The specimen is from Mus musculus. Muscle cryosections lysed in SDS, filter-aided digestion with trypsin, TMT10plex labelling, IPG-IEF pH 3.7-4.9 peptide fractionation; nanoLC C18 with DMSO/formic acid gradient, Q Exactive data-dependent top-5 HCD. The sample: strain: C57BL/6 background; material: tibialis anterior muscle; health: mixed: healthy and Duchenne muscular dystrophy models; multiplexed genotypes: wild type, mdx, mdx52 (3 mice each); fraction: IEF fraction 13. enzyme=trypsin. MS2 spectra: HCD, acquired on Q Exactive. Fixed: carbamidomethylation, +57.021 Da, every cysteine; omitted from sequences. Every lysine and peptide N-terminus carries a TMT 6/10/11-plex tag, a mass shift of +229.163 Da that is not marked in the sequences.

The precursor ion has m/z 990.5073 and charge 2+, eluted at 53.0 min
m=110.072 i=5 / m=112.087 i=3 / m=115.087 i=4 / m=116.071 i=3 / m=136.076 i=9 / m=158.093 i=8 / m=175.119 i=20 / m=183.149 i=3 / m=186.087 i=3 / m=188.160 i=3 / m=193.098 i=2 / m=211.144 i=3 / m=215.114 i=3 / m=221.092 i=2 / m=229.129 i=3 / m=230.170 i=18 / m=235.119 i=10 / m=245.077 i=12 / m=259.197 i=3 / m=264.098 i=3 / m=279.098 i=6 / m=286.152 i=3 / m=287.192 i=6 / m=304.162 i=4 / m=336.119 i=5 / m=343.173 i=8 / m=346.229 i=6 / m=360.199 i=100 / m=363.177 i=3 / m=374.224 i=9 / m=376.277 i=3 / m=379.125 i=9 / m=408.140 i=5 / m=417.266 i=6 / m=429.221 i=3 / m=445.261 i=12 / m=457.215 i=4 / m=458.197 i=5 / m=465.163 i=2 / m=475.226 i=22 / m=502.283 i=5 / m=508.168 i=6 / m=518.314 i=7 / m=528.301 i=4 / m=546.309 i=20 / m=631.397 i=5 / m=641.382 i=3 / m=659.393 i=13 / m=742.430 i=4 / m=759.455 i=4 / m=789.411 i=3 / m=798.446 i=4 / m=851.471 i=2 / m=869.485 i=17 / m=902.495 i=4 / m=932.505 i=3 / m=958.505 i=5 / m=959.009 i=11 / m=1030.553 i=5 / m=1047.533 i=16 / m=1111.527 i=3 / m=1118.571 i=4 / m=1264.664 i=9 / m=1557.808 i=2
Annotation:
mz,ion
360.199,y4
475.226,y5
546.309,b4
175.119,y1
230.170,intact tag
869.485,y9
1047.533,b8-CH4SO
659.393,b5
445.261,b3
959.009,precursor-CH4SO 2+ M+1
374.224,b2
343.173,y4-NH3
158.093,y1-NH3
518.314,a4
346.229,a2
417.266,a3
287.192,b1
958.505,precursor-CH4SO 2+
458.197,y5-NH3
631.397,a5
742.430,b6-CH4SO
1118.571,b9-CH4SO
457.215,y5-H2O
798.446,y8
528.301,b4-H2O
641.382,b5-H2O
286.152,y3-NH3
259.197,a1
1111.527,b8
211.144,internal-PL
932.505,b7-CH4SO
186.087,internal-GGA
229.129,y2-NH3
183.149,internal-PL-CO
112.087,Imm-R-NH3
851.471,y9-H2O
Peptide call: GSATLM[Oxidation]W[Trp->Kynurenin]DAPLLDGGAR (prob. 90%)
Modifications: oxidation on M6 and oxidation to kynurenine on W7
Molecular formula: C82[13C]4H139N22[15N]O28S
Monoisotopic mass: 1978.9985 Da
Share of listed intensity explained: 73%
From protein: Titin (Ttn, A2ASS6)
Precursor neutral mass: 1979.000 Da
Residues the ladder does not order: M6-D8, P10-L12, G14-A16